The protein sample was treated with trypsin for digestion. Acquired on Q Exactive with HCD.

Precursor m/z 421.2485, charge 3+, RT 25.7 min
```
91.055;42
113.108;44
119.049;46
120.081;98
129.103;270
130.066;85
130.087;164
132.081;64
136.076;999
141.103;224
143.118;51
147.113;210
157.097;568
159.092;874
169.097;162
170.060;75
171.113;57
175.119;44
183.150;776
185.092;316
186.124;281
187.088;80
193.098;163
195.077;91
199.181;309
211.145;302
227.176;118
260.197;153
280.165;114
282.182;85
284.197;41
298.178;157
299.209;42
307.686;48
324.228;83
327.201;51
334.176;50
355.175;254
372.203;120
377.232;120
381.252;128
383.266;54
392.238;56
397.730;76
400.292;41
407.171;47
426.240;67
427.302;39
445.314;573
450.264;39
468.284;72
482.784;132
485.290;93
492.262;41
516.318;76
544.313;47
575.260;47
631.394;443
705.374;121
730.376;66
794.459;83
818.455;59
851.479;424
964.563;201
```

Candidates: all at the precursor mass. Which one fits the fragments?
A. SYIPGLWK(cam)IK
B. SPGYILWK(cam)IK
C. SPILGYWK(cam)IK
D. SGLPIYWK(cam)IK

Pick C, SPILGYWK(cam)IK. b and y ion matches: 4 for A, 5 for B, 13 for C and 7 for D.

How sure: 0.90
What each peak is: 129.103 (y1-H2O+), 130.087 (y1-NH3+), 136.076 (imm. Y), 143.118 (int(LG-CO)), 147.113 (y1+), 157.097 (a2+), 159.092 (imm. W), 171.113 (int(LG)), 183.150 (int(PI-CO)), 185.092 (b2+), 199.181 (int(IL-CO)), 211.145 (int(PI)), 227.176 (int(IL)), 260.197 (y2+), 280.165 (b3-H2O+), 284.197 (int(ILG)), 298.178 (b3+), 299.209 (int(K(cam)I)), 307.686 (y4-NH3++), 324.228 (int(PIL)), 334.176 (int(LGY)), 372.203 (int(WK(cam))), 381.252 (int(PILG)), 392.238 (y9+++), 397.730 (y5++), 407.171 (int(GYW)), 426.240 (y6++), 427.302 (y3-H2O+), 445.314 (y3+), 468.284 (b5+), 482.784 (y7++), 485.290 (int(WK(cam)I)), 544.313 (int(PILGY)), 631.394 (y4+), 794.459 (y5+), 851.479 (y6+), 964.563 (y7+)